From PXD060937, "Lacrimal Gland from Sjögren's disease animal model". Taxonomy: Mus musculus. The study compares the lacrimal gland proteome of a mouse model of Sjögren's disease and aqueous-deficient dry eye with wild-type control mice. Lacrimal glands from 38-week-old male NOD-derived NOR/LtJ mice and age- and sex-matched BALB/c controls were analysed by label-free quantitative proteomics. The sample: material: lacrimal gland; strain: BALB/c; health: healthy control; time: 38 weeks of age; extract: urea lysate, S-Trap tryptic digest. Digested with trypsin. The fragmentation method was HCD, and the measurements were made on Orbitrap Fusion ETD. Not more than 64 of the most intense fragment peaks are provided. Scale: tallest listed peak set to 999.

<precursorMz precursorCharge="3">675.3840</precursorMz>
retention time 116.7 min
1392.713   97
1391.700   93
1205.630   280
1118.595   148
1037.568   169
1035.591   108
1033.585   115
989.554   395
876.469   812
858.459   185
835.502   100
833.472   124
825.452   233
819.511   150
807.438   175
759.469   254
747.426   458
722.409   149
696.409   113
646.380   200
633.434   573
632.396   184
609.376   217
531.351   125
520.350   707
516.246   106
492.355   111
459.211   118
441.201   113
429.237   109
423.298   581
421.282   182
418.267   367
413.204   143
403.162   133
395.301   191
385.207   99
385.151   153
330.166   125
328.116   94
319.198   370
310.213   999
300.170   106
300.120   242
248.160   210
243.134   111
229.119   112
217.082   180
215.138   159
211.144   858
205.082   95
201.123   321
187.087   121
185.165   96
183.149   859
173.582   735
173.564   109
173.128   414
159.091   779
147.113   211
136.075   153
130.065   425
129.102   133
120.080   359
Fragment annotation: y1 +K at 147.113 | y2 +T at 248.160 | y3 +A at 319.198 | y4 +V at 418.267 | y5 +I at 531.351 | y6 +T at 632.396 | y7 +D at 747.426 | y8 +E at 876.469 | y9 +I at 989.554 | y10 +E at 1118.595 | y11 +S at 1205.630 | y12 +W at 1391.700 | b2 +PI at 211.144 | b4 +PL at 421.282 | b5 +V at 520.350 | b6 +I at 633.434 | b7 +W at 819.511 | b9 +SE at 1035.591 | y1-H2O at 129.102 | y4-NH3(2+) at 201.123 | y8-H2O at 858.459 | a2 at 183.149 | a5 at 492.355 | internal TI at 215.138 | internal SE at 217.082 | internal EI at 243.134 | internal IW at 300.170 | internal PLV at 310.213 | internal SEI at 330.166 | internal WSE-H2O at 385.151 | internal WSE at 403.162 | internal IPLV at 423.298 | internal DTIV at 429.237 | internal SEIE at 459.211 | internal IWSE at 516.246 | internal PLVIW at 609.376 | internal PLVIWS at 696.409 | imm. W at 159.091 | y12 13C at 1392.713
Proposed peptide: PIPLVIWSEIEDTIVATK, firm
Modifications: none
Chemical formula: C95H154N20O28
Calculated monoisotopic mass: 2023.1241 Da
Precursor error: +3.0 ppm
Bond coverage: 15 of 17
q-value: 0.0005
Protein match: Uncharacterized protein (A0ABJ3HPG1)
Position in protein: 35-52
Taxon: Mus musculus
Measured neutral mass: 2023.130 Da
Residues whose order the peaks leave open: P1-I2, P3-L4